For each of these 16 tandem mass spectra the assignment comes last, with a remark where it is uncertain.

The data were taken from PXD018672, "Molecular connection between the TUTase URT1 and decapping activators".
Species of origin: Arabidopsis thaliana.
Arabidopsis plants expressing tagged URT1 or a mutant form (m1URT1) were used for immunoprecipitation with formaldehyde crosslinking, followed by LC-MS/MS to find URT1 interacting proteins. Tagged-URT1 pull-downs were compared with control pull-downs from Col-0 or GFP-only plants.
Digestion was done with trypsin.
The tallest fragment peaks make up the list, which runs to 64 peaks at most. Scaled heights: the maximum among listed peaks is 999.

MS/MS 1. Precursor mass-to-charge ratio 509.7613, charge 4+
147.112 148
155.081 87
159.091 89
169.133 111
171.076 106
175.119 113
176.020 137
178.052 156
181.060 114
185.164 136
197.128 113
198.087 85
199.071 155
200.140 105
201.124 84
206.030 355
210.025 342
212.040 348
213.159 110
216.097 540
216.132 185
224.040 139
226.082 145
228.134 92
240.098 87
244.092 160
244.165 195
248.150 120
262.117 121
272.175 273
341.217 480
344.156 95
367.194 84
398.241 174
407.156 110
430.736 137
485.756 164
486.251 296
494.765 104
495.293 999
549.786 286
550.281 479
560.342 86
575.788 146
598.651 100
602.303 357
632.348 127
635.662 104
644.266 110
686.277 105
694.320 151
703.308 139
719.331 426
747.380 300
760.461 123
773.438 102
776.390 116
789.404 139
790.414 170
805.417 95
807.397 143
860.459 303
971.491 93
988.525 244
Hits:
- NESKFNLSQQIDHPGPPK	99%
Modifications: none | Monoisotopic mass: 2035.0123 Da | Precursor error: +1.9 ppm | Cleavage: one end was not made by the enzyme
Explained peaks: 147.112 (y1), 155.081 (internal PG), 200.140 (internal NL-28), 201.124 (internal LS), 216.097 (a2), 216.132 (internal SK), 226.082 (b2-18), 228.134 (internal NL), 244.092 (b2), 244.165 (y2), 248.150 (y5^2+), 262.117 (internal FN), 341.217 (y3), 344.156 (internal SQQ), 398.241 (y4), 430.736 (y8^2+), 485.756 (y9-18^2+), 486.251 (y9-17^2+), 494.765 (y9^2+), 495.293 (y5), 549.786 (y10-18^2+), 550.281 (y10-17^2+), 602.303 (y11^2+), 632.348 (y6), 694.320 (b12-17^2+), 703.308 (b6-17), 747.380 (y7), 789.404 (y14^2+), 860.459 (y8), 971.491 (y9-17), 988.525 (y9)

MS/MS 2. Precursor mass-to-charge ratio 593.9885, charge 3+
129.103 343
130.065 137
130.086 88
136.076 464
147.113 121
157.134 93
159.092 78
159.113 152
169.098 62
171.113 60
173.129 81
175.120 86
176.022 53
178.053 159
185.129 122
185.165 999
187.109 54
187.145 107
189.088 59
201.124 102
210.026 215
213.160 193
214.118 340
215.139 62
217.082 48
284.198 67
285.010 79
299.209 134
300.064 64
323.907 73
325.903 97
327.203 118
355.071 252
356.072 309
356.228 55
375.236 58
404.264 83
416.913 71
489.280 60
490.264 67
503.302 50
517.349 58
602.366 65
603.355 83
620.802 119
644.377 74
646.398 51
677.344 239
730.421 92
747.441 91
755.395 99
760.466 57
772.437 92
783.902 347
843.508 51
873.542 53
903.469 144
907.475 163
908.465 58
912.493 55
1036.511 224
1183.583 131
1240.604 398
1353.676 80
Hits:
- VIGGVLGFEC[+57.0215]TELTRK picked at isotope +1	99%
Modifications: carbamidomethylation on C10 | Monoisotopic mass: 1777.9397 Da
Explained peaks: 129.103 (y1-18), 130.086 (y1-17), 147.113 (y1), 171.113 (internal IG), 185.165 (a2), 187.145 (internal LT-28), 213.160 (b2), 214.118 (internal GGV), 215.139 (internal LT), 299.209 (a4), 327.203 (b4), 404.264 (y3), 517.349 (y4), 620.802 (y10^2+), 646.398 (y5), 677.344 (y11^2+), 730.421 (y6-17), 747.441 (y6), 755.395 (y13^2+), 783.902 (y14^2+), 907.475 (y7), 1036.511 (y8), 1183.583 (y9), 1240.604 (y10), 1353.676 (y11)

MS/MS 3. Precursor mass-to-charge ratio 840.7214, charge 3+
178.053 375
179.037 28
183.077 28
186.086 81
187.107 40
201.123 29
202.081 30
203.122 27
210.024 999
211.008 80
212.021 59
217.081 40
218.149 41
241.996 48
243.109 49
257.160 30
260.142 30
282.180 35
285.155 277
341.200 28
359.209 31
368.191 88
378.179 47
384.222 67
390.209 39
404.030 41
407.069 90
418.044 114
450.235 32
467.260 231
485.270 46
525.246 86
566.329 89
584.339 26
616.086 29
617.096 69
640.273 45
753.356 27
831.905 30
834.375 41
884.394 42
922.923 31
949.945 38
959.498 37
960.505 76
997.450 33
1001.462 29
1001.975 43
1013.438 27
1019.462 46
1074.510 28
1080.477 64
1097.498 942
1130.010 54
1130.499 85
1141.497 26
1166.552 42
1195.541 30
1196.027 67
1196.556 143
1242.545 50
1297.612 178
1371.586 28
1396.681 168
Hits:
- KMVGGSDVGGMKETQEMLDFC[+57.0215]AK picked at isotope +2	90%
Modifications: carbamidomethylation on C21 | Monoisotopic mass: 2517.1372 Da
Explained peaks: 201.123 (y2-17), 218.149 (y2), 260.142 (b2), 341.200 (b3-18), 359.209 (b3), 378.179 (y3), 525.246 (y4), 640.273 (y5), 753.356 (y6), 834.375 (prec-17^3+), 884.394 (y7), 997.450 (b19^2+), 1013.438 (y8), 1019.462 (b11), 1080.477 (y20^2+), 1130.010 (y21^2+), 1141.497 (y9), 1242.545 (y10), 1371.586 (y11)

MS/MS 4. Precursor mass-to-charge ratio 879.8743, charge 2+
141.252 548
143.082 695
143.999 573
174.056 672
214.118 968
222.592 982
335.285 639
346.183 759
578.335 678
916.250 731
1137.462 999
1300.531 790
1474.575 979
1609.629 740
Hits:
- AAAASSYSDN[+0.9840]SGTESSPR	70%
Explained peaks: 143.082 (b2), 214.118 (b3), 1137.462 (y11), 1300.531 (y12), 1474.575 (y14)

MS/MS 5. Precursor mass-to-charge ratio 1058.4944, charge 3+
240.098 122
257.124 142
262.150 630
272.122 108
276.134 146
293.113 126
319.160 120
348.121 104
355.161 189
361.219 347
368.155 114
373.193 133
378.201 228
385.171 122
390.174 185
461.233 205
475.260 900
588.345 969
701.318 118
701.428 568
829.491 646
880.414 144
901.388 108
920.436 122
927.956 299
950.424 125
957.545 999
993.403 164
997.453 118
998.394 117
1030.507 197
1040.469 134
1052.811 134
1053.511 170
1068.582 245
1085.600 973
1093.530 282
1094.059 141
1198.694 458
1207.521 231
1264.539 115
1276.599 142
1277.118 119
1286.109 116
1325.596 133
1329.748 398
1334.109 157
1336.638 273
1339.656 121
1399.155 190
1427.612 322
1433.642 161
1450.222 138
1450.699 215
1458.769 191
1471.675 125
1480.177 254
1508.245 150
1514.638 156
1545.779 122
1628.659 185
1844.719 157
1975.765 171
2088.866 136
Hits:
- TIYEN[+0.9840]GREQDGYSNSEMLQQQILNVSR	95%
Modifications: deamidation on N5 | Monoisotopic mass: 3172.4731 Da | Precursor error: -3.7 ppm
Explained peaks: 257.124 (internal QQ), 262.150 (y2), 293.113 (internal YE), 348.121 (internal SEM), 361.219 (y3), 378.201 (b3), 475.260 (y4), 588.345 (y5), 701.428 (y6), 829.491 (y7), 957.545 (y8), 1052.811 (prec-17^3+), 1068.582 (y9-17), 1085.600 (y9), 1198.694 (y10), 1207.521 (b10), 1264.539 (b11), 1276.599 (y22^2+), 1325.596 (y23-17^2+), 1334.109 (y23^2+), 1427.612 (b12), 1458.769 (y12), 1471.675 (y25-17^2+), 1480.177 (y25^2+), 1514.638 (b13), 1545.779 (y13), 1628.659 (b14), 1975.765 (b17), 2088.866 (b18)

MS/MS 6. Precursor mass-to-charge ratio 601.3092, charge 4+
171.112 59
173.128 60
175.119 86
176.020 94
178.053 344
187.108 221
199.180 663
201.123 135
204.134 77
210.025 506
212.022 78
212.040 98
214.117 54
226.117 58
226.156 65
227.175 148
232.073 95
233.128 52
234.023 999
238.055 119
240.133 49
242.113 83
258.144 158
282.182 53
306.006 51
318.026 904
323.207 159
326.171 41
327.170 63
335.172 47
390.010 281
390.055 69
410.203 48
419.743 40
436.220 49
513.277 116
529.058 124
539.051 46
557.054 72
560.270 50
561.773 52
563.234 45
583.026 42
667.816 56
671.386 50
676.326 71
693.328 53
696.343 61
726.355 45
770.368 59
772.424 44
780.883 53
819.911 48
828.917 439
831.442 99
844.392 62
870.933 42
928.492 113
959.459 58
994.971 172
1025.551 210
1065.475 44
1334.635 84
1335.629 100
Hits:
- IISVAC[+57.0215]TPPKPDTAEKEQTMGK picked at isotope +1	90%
Modifications: carbamidomethylation on C6 | Monoisotopic mass: 2400.2029 Da
Explained peaks: 187.108 (y2-17), 199.180 (a2), 204.134 (y2), 227.175 (b2), 240.133 (internal SVA-18), 258.144 (internal SVA), 323.207 (internal PPK), 335.172 (y3), 436.220 (y4), 561.773 (y10^2+), 667.816 (y12^2+), 693.328 (y6), 819.911 (y15-18^2+), 828.917 (y15^2+), 870.933 (y16-17^2+), 959.459 (y17^2+), 994.971 (y18^2+), 1334.635 (y12), 1335.629 (y12 13C)

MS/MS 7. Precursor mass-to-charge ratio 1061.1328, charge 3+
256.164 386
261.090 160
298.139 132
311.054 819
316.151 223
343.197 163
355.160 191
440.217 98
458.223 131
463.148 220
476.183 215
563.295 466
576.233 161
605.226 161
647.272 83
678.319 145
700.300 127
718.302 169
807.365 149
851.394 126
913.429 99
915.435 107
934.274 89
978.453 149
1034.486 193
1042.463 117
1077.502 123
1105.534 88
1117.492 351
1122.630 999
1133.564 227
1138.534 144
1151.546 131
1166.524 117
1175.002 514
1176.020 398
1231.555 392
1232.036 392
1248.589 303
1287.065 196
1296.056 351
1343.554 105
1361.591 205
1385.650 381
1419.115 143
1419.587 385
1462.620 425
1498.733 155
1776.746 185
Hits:
- AAISDMEIDDC[+57.0215]EETTLHDVNIEDEMKR picked at isotope +2	99%
Modifications: carbamidomethylation on C11 | Monoisotopic mass: 3178.3741 Da
Explained peaks: 256.164 (b3), 261.090 (internal ME), 298.139 (internal ISD-18), 316.151 (internal ISD), 343.197 (b4), 440.217 (b5-18), 458.223 (b5), 463.148 (internal SDME), 563.295 (y4), 678.319 (y5), 700.300 (b7-18), 718.302 (b7), 807.365 (y6), 915.435 (y15^2+), 1034.486 (y8), 1117.492 (y18^2+), 1133.564 (y9), 1175.002 (y19^2+), 1231.555 (y20^2+), 1248.589 (y10), 1287.065 (y21-18^2+), 1296.056 (y21^2+), 1361.591 (y22^2+), 1385.650 (y11), 1419.115 (y23^2+), 1462.620 (y24^2+), 1498.733 (y12), 1776.746 (b16-18)

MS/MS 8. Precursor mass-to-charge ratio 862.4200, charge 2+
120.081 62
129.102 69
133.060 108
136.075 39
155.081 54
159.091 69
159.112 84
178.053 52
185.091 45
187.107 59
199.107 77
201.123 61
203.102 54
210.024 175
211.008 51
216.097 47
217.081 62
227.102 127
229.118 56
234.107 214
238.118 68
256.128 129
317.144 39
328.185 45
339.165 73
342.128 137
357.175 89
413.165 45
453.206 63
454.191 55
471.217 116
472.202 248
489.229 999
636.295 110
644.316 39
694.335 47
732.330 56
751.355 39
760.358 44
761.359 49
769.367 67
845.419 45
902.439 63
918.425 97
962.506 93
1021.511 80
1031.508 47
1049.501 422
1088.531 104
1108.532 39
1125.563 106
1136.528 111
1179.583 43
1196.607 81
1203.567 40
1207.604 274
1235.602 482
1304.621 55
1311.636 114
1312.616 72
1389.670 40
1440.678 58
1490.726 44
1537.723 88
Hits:
- VSPEDAYRLGFPGTTN	99%
Modifications: none | Monoisotopic mass: 1722.8213 Da | Precursor error: +2.4 ppm | Cleavage: one end was not made by the enzyme
Explained peaks: 120.081 (imm(F)), 133.060 (y1), 136.075 (imm(Y)), 155.081 (internal PG), 159.112 (a2), 185.091 (internal SP), 187.107 (b2), 199.107 (internal PE-28), 203.102 (internal TT), 216.097 (y2-18), 217.081 (y2-17), 227.102 (internal PE), 234.107 (y2), 238.118 (internal PGT-18), 256.128 (internal PGT), 317.144 (y3-18), 342.128 (internal PED), 357.175 (internal PGTT), 413.165 (internal PEDA), 471.217 (y5-18), 472.202 (y5-17), 489.229 (y5), 636.295 (y6), 732.330 (internal PEDAYR), 760.358 (y14-18^2+), 769.367 (y14^2+), 918.425 (b8), 962.506 (y9), 1031.508 (b9), 1088.531 (b10), 1108.532 (y10-17), 1125.563 (y10), 1179.583 (y11-17), 1196.607 (y11), 1207.604 (a11), 1235.602 (b11), 1311.636 (y12), 1389.670 (b13), 1440.678 (y13), 1490.726 (b14), 1537.723 (y14)

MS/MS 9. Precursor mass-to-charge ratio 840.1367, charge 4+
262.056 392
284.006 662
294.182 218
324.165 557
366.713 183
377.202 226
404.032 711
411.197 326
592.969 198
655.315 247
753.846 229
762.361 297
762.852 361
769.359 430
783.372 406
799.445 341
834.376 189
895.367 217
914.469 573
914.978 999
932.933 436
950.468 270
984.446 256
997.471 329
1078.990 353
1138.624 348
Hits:
- SHVSPFQSNNTYENNLQSRPGNDSYVNMR picked at isotope +2	85%
Modifications: none | Monoisotopic mass: 3354.5072 Da
Explained peaks: 324.165 (b3), 411.197 (b4), 655.315 (b6), 753.846 (y13-17^2+), 769.359 (y6), 783.372 (b7), 932.933 (y16^2+), 984.446 (b9), 1078.990 (y18^2+)

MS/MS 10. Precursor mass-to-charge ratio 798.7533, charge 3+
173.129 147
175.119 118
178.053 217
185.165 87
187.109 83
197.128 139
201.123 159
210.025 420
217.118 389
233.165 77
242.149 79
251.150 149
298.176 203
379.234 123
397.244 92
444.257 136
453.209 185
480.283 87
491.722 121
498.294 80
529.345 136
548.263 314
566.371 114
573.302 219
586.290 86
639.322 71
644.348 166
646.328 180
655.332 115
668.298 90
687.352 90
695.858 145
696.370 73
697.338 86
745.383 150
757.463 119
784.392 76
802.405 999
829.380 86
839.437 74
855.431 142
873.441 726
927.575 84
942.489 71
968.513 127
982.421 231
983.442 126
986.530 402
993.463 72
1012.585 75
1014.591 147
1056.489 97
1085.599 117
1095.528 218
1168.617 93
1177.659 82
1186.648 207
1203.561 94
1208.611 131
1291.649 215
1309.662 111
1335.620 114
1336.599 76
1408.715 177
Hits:
- HLSDPFGNNLLTVIAGTAERAPT	99%
Modifications: none | Monoisotopic mass: 2393.2339 Da | Precursor error: +1.7 ppm | Cleavage: one end was not made by the enzyme
Explained peaks: 173.129 (internal LS-28), 201.123 (internal LS), 217.118 (y2), 242.149 (internal IAG), 251.150 (b2), 444.257 (y4), 453.209 (b4), 491.722 (b9^2+), 548.263 (b10^2+), 573.302 (y5), 644.348 (y6), 646.328 (b12-18^2+), 655.332 (b12^2+), 695.858 (b13-18^2+), 697.338 (b6), 745.383 (y7), 784.392 (y8-18), 802.405 (y8), 855.431 (y9-18), 873.441 (y9), 968.513 (y10-18), 982.421 (b9), 986.530 (y10), 1085.599 (y11), 1095.528 (b10), 1168.617 (y12-18), 1186.648 (y12), 1208.611 (b11), 1291.649 (b12-18), 1309.662 (b12), 1408.715 (b13)

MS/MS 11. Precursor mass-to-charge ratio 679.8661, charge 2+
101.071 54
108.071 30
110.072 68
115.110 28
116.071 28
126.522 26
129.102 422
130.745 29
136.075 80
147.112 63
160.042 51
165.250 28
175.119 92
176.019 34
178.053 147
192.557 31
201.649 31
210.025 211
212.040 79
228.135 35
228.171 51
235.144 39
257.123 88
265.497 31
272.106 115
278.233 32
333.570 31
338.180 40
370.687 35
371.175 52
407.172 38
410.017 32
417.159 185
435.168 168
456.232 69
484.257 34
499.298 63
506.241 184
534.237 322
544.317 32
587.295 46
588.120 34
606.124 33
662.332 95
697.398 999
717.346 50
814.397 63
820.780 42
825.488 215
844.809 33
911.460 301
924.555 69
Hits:
- C[+39.9949]KYVKPTPVQR	75%
Explained peaks: 101.071 (imm(Q)), 136.075 (imm(Y)), 175.119 (y1), 228.135 (internal VQ), 228.171 (internal VK), 272.106 (b2), 407.172 (a3), 417.159 (b3-18), 435.168 (b3), 499.298 (y4), 506.241 (a4), 534.237 (b4), 544.317 (y9^2+), 662.332 (b5), 697.398 (y6), 825.488 (y7), 924.555 (y8)

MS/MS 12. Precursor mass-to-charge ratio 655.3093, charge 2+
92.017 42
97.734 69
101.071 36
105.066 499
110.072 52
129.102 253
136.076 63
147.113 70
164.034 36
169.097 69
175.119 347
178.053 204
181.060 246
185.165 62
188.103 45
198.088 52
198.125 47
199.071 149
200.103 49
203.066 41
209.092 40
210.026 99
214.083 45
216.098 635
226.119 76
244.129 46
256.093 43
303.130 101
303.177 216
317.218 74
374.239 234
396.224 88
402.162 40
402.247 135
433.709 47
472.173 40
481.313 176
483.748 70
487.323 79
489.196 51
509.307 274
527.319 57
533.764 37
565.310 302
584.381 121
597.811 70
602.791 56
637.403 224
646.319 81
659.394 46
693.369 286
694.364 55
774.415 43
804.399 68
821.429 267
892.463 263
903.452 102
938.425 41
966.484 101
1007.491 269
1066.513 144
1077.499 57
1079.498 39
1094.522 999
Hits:
- SQSDAQQYVQR	99%
Modifications: none | Monoisotopic mass: 1308.6058 Da | Precursor error: -1.4 ppm | Cleavage: one end was not made by the enzyme
Explained peaks: 101.071 (imm(Q)), 136.076 (imm(Y)), 175.119 (y1), 188.103 (a2), 198.088 (b2-18), 199.071 (b2-17), 200.103 (internal AQ), 203.066 (internal SD), 216.098 (b2), 303.130 (b3), 303.177 (y2), 402.162 (internal QSDA), 402.247 (y3), 489.196 (b5), 565.310 (y4), 602.791 (y10-18^2+), 693.369 (y5), 804.399 (y6-17), 821.429 (y6), 892.463 (y7), 1007.491 (y8), 1077.499 (y9-17), 1094.522 (y9)

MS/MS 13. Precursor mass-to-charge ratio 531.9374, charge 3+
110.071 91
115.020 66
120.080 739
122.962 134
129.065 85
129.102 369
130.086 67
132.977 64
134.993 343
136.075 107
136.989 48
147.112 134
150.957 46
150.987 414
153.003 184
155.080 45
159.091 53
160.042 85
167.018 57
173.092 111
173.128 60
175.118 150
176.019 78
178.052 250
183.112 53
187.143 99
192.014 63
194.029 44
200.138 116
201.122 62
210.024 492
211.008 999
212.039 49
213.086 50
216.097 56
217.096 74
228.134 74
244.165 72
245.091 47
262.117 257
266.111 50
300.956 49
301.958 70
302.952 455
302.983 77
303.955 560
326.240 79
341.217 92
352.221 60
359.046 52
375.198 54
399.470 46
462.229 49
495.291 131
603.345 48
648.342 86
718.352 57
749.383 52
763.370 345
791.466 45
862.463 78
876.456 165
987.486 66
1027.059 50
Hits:
- FNLSQQIDH[+15.9949]PGPPK	70%
- FNLSQQIDHP[+15.9949]GPPK	5%
Positional isomers that this scan does not fully resolve.
Explained peaks, assuming the first: 110.071 (imm(H)), 120.080 (imm(F)), 129.102 (y1-18), 130.086 (y1-17), 147.112 (y1), 244.165 (y2), 245.091 (b2-17), 262.117 (b2), 341.217 (y3), 375.198 (b3), 462.229 (b4), 495.291 (y5), 648.342 (y6), 718.352 (b6), 763.370 (y7), 876.456 (y8), 987.486 (y9-17)

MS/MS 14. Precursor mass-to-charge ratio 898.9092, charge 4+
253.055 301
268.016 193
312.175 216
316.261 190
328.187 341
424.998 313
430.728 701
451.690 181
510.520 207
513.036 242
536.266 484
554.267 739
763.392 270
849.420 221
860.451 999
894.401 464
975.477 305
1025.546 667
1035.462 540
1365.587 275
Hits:
- YDSNQHEQLM[+15.9949]RHPQSTLSNSNMDPNLSHHR picked at isotope +3	30%
- YDSNQHEQLMRHPQSTLSNSNM[+15.9949]DPNLSHHR picked at isotope +3	20%
Positional isomers that this scan does not fully resolve.
Explained peaks, assuming the first: 312.175 (y2), 430.728 (y7^2+), 536.266 (y4), 763.392 (y6), 860.451 (y7), 975.477 (y8), 1365.587 (b23^2+)

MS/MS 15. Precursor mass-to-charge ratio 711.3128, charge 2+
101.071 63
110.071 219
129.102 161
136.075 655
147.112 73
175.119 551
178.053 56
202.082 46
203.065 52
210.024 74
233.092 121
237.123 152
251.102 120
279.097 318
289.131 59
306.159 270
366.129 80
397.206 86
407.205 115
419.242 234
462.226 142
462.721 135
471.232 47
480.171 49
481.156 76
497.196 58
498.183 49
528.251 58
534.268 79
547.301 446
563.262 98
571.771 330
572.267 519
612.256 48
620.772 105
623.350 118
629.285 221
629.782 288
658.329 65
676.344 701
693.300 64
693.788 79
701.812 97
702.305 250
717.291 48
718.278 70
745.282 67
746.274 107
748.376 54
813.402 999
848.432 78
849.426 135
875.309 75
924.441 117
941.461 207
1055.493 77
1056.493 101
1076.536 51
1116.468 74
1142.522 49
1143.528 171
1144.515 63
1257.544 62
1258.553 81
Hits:
- YDSN[+0.9840]QHEQLMR	99%
Modifications: deamidation on N4 | Monoisotopic mass: 1420.6041 Da | Precursor error: +4.9 ppm
Explained peaks: 101.071 (imm(Q)), 110.071 (imm(H)), 136.075 (imm(Y)), 175.119 (y1), 203.065 (internal DS), 251.102 (a2), 279.097 (b2), 289.131 (y2-17), 306.159 (y2), 366.129 (b3), 407.205 (y6^2+), 419.242 (y3), 462.226 (y7-18^2+), 462.721 (y7-17^2+), 471.232 (y7^2+), 481.156 (b4), 547.301 (y4), 563.262 (y9-18^2+), 572.267 (y9^2+), 620.772 (y10-18^2+), 629.782 (y10^2+), 658.329 (y5-18), 676.344 (y5), 702.305 (prec-18^2+), 718.278 (a6), 746.274 (b6), 813.402 (y6), 875.309 (b7), 924.441 (y7-17), 941.461 (y7), 1056.493 (y8), 1116.468 (b9), 1143.528 (y9), 1258.553 (y10)

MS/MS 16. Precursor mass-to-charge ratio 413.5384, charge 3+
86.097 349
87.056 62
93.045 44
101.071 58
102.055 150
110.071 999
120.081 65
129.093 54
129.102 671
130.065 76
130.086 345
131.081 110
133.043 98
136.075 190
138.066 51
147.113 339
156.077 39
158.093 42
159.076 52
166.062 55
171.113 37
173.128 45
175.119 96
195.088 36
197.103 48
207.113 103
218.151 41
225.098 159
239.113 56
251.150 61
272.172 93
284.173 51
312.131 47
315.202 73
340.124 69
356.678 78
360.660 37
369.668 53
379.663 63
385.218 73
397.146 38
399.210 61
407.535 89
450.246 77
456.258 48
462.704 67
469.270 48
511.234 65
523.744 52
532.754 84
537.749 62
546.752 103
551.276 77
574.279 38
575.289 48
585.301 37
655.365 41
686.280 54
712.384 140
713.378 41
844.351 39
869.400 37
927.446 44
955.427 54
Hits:
- HSN[+0.9840]GQGRWPAK	99%
Modifications: deamidation on N3 | Monoisotopic mass: 1237.5952 Da | Precursor error: -1.5 ppm
Explained peaks: 101.071 (imm(Q)), 110.071 (imm(H)), 129.102 (y1-18), 130.086 (y1-17), 147.113 (y1), 197.103 (a2), 218.151 (y2), 225.098 (b2), 312.131 (a3), 315.202 (y3), 340.124 (b3), 360.660 (b7-18^2+), 369.668 (b7^2+), 397.146 (b4), 399.210 (internal GQGR), 407.535 (prec-18^3+), 450.246 (y8^2+), 462.704 (b8^2+), 511.234 (b9^2+), 537.749 (b10-18^2+), 546.752 (b10^2+), 551.276 (y10^2+)